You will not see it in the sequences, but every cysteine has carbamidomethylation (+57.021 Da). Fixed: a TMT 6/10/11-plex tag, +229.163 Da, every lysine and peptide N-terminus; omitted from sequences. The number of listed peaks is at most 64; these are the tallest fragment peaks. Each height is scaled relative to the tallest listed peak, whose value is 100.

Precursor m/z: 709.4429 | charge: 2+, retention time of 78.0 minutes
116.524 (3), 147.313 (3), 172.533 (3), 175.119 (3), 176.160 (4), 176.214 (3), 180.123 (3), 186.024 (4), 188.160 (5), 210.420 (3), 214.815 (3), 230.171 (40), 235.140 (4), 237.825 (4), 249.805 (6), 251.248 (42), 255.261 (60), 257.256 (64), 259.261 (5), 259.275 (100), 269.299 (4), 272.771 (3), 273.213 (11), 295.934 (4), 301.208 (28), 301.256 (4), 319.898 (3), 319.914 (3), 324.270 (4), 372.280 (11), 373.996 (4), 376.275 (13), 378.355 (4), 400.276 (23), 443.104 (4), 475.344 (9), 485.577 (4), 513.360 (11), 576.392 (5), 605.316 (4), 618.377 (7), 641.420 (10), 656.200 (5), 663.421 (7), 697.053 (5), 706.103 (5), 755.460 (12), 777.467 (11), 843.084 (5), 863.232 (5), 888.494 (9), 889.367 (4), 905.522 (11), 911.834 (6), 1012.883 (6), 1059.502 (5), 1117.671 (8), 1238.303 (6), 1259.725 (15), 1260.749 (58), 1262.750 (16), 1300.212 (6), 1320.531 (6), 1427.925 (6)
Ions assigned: 230.171 [tag ion] | 273.213 [a(1)] | 301.208 [b(1)] | 372.280 [a(2)] | 376.275 [y(1)] | 400.276 [b(2)] | 475.344 [y(2)] | 513.360 [b(3)] | 576.392 [y(3)] | 641.420 [b(4)] | 663.421 [y(4)] | 755.460 [b(5)] | 777.467 [y(5)] | 888.494 [y(6)-NH3] | 905.522 [y(6)] | 1117.671 [y(8)]
Putative IDs:
1. AVIQNSTVK, 99%
Elemental formula: C57[13C]8H114N14[15N]2O18; Calculated mass: 1416.8706 Da; Precursor error: +0.4 ppm; Explained intensity: 29%; Backbone bonds with an ion: 8 of 8; Protein match: A-kinase anchor protein 2 C-terminal domain-containing protein (MGAL_10B064131, A0A8B6H5M6); Location: 724-732; Observed mass: 1416.871 Da; Order not shown by the fragments: none

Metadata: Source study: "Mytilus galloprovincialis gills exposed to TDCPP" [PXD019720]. The sample was taken from Mytilus galloprovincialis. Experimental condition: run type: fraction series; material: gills; mixed conditions: control, solvent control (acetone) and TDCPP 10 µg/L at 7 and 28 days; extract: high pH reversed-phase peptide fraction; fraction: fraction 6. Enzymatic digestion was performed using trypsin. Note that the instrument was LTQ Orbitrap Elite.